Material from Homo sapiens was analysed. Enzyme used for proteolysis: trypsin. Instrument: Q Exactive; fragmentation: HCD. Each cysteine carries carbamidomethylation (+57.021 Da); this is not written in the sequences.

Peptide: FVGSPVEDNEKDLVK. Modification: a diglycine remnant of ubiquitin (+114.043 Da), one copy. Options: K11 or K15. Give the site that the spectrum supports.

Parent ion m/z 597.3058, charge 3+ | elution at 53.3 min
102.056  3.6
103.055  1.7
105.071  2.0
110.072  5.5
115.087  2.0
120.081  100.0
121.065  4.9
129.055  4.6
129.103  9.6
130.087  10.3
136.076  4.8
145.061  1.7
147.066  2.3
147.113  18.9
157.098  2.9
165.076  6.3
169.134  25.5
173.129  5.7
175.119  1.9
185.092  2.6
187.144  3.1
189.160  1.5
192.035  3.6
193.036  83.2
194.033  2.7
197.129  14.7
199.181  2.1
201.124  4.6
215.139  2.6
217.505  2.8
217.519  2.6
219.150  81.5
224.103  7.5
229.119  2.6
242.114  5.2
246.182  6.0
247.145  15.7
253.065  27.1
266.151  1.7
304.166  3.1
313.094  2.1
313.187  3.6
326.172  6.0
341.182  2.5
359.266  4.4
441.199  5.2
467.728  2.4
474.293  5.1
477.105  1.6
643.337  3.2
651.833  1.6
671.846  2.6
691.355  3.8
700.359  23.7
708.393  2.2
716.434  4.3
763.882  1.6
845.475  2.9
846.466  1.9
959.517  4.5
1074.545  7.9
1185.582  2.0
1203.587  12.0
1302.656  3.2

Site assignment: K11 (FVGSPVEDNEK[GG]DLVK). K11, not K15, is consistent with y1 at 147.113, y2 at 246.182 and y4 at 474.293.

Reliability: 0.99
Assignments: 120.081 = Imm-F; 219.150 = a2; 169.134 = internal PV-CO; 700.359 = y11++; 147.113 = y1; 247.145 = b2; 197.129 = internal PV; 1203.587 = y9; 130.087 = y1-NH3; 129.103 = y1-H2O; 1074.545 = y8; 224.103 = internal GSP-H2O; 246.182 = y2; 326.172 = internal PVE; 441.199 = internal PVED; 242.114 = internal GSP; 474.293 = y4; 201.124 = internal VE-CO; 959.517 = y7; 359.266 = y3; 716.434 = y5; 691.355 = y11-H2O++; 102.056 = Imm-E; 1302.656 = y10; 304.166 = b3; 845.475 = y6; 157.098 = internal VG; 229.119 = internal VE; 185.092 = internal SP; 341.182 = internal VGSP; 1185.582 = y9-H2O; 145.061 = internal GS; 651.833 = y10++